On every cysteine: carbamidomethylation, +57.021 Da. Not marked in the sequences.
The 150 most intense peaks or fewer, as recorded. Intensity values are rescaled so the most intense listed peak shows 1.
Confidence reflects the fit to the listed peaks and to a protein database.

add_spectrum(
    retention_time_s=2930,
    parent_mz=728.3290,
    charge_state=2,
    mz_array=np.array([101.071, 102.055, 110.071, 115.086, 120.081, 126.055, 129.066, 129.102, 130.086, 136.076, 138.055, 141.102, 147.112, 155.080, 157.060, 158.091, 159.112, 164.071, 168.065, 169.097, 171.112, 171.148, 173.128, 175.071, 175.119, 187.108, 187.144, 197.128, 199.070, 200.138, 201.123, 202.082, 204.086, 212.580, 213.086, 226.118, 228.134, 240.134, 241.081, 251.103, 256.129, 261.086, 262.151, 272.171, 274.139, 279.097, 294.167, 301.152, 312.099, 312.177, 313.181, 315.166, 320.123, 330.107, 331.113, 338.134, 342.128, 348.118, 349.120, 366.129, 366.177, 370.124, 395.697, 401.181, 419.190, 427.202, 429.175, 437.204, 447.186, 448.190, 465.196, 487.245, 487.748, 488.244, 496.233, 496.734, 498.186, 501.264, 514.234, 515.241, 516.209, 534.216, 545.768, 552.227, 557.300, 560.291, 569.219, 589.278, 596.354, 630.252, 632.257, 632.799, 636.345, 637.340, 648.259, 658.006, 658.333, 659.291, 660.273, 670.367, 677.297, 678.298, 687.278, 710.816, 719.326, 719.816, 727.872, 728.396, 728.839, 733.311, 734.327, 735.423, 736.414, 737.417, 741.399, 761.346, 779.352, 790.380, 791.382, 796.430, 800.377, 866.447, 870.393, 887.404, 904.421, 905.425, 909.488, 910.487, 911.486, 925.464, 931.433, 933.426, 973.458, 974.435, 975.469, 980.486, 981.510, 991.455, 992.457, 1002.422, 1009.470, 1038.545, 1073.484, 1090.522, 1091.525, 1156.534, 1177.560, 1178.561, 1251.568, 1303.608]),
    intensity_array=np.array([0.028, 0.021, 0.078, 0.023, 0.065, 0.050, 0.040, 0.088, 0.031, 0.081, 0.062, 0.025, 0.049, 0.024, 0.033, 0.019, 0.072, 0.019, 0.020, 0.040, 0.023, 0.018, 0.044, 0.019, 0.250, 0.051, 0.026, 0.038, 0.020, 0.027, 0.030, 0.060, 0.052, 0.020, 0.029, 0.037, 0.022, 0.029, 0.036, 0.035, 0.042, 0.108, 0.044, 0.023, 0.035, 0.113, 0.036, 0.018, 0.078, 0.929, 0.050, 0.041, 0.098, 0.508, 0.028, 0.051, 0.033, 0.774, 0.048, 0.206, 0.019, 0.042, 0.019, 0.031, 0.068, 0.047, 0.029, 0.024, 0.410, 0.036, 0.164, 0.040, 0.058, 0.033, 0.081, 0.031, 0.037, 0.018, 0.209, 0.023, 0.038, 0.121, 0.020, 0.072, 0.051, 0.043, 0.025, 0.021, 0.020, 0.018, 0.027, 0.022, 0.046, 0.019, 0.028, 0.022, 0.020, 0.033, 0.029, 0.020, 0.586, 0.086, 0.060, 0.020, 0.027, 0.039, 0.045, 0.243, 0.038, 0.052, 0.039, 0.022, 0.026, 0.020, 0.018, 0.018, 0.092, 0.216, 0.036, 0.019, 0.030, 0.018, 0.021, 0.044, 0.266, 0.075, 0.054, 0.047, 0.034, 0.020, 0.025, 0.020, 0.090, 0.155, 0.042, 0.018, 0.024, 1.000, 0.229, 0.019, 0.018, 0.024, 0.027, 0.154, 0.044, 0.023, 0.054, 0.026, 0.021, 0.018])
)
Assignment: [Formyl]-YSSVSNIYSDHR (strong, 90%)
Modifications: formylation on the N-terminus
Calculated mass: 1454.6426 Da
Precursor mass error: +0.6 ppm
Intensity explained: 68%
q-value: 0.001
Precursor neutral mass: 1454.643 Da
Ion assignments:
- 175.119: y1
- 312.177: y2
- 427.202: y3
- 514.234: y4
- 677.297: y5
- 790.380: y6
- 395.697: y6(2+)
- 904.421: y7
- 991.455: y8
- 496.233: y8(2+)
- 1090.522: y9
- 545.768: y9(2+)
- 1177.560: y10
- 589.278: y10(2+)
- 632.799: y11(2+)
- 279.097: b2
- 366.129: b3
- 465.196: b4
- 552.227: b5
- 779.352: b7
- 158.091: y1-NH3
- 294.167: y2-H2O
- 659.291: y5-H2O
- 660.273: y5-NH3
- 887.404: y7-NH3
- 974.435: y8-NH3
- 1073.484: y9-NH3
- 261.086: b2-H2O
- 348.118: b3-H2O
- 447.186: b4-H2O
- 534.216: b5-H2O
- 648.259: b6-H2O
- 761.346: b7-H2O
- 632.257: b11-H2O(2+)
- 164.071: a1
- 251.103: a2
- 338.134: a3
- 437.204: a4
- 719.326: p-H2O(2+)
- 719.816: p-NH3(2+)
- 157.060: SS-H2O internal
- 159.112: SV-CO internal
- 169.097: SV-H2O internal
- 175.071: SS internal
- 187.108: SV internal
- 200.138: NI-CO internal
- 202.082: SN internal
- 228.134: NI internal
- 256.129: SSV-H2O internal
- 274.139: SSV internal
- 301.152: VSN internal
- 315.166: SNI internal
- 110.071: imm(H)
- 136.076: imm(Y)
- 313.181: y2+i
- 349.120: b3-H2O+i
- 448.190: b4-H2O+i
- 496.734: y8(2+)+i
- 515.241: y4+i
- 678.298: y5+i
- 791.382: y6+i
- 905.425: y7+i
- 992.457: y8+i
- 1091.525: y9+i
- 1178.561: y10+i

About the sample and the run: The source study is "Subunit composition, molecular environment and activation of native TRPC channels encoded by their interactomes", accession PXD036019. The study covers Mus musculus and Rattus norvegicus. Sample conditions: material: brain plasma membrane-enriched fraction; genotype: TRPC1 knockout; treatment: affinity purification with anti-TRPC1 antibodies (1A+1B); extract: solubilised in ComplexioLyte CL-91. The digest was prepared with trypsin.